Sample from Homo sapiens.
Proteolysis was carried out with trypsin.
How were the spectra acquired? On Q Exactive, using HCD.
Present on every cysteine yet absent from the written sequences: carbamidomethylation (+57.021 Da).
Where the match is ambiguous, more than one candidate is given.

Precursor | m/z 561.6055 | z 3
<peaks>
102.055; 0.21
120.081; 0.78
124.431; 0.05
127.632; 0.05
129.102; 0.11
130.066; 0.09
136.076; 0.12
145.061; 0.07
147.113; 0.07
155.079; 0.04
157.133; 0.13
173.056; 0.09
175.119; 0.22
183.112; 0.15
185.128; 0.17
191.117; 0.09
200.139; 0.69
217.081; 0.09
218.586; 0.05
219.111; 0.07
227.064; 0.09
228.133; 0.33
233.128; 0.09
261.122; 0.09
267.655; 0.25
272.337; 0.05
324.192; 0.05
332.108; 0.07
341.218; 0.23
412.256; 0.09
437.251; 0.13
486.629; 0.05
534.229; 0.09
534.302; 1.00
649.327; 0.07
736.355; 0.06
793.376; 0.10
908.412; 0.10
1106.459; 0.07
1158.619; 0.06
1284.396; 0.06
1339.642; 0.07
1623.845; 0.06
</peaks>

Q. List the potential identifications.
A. NLIAFSEDGSDPYVR
P(correct): 0.99

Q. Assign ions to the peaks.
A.
ion	m/z
imm. E	102.06
imm. F	120.08
imm. Y	136.08
int(GS)	145.06
int(IA-CO)	157.13
int(DG)	173.06
y1+	175.12
int(IA)	185.13
int(AF-CO)	191.12
a2+	200.14
int(SE)	217.08
int(AF)	219.11
b2+	228.13
int(PY-CO)	233.13
int(PY)	261.12
y4++	267.66
b3-NH3+	324.19
int(SED)	332.11
b3+	341.22
b4+	412.26
y3+	437.25
y4+	534.30
y5+	649.33
y6+	736.36
y7+	793.38
y8+	908.41
y10-H2O+	1106.46

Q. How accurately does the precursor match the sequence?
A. Using the theoretical m/z of 561.6055, one obtains an error of -0.1 ppm.